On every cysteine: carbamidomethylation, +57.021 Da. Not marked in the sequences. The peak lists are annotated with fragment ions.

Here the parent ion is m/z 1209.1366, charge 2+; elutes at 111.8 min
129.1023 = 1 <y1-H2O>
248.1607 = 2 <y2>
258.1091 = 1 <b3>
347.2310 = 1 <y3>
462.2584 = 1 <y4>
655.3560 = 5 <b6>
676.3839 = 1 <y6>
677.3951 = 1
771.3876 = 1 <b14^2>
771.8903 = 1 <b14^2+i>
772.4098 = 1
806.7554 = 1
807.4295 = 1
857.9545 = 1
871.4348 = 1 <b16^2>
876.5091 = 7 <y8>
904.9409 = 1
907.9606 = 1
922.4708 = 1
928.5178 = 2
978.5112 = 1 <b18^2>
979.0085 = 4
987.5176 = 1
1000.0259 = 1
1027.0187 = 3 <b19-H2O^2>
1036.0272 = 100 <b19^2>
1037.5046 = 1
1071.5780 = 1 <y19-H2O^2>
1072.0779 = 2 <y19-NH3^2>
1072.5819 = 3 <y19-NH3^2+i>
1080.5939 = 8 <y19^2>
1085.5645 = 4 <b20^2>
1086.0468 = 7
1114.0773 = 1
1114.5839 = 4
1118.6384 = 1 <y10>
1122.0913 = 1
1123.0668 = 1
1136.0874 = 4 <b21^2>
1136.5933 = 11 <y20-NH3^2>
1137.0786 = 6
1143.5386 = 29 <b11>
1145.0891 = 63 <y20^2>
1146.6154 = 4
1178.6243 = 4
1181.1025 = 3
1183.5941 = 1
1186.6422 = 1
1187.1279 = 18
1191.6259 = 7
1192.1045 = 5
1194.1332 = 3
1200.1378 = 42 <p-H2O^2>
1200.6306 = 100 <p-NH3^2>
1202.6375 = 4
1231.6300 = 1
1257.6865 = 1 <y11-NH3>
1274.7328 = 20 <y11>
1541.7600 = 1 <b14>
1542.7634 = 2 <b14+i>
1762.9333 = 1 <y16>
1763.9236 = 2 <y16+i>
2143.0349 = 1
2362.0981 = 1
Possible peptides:
* GAEQLRGQTSDRLETVTLDVTK (firm)
Mods: none | Matched intensity: 82% | Cleavages seen: 11 of 21 | Precursor neutral mass: 2416.259 Da | Order not fixed by the main ion series: G1-A2, Q4-R6, G7-D11, L13-E14, T15-V16, T17-L18

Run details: The sample was sourced from Homo sapiens. Sample details: method: Q Exactive, LC-MS/MS. Proteins were proteolysed with trypsin. Fragmentation method: HCD.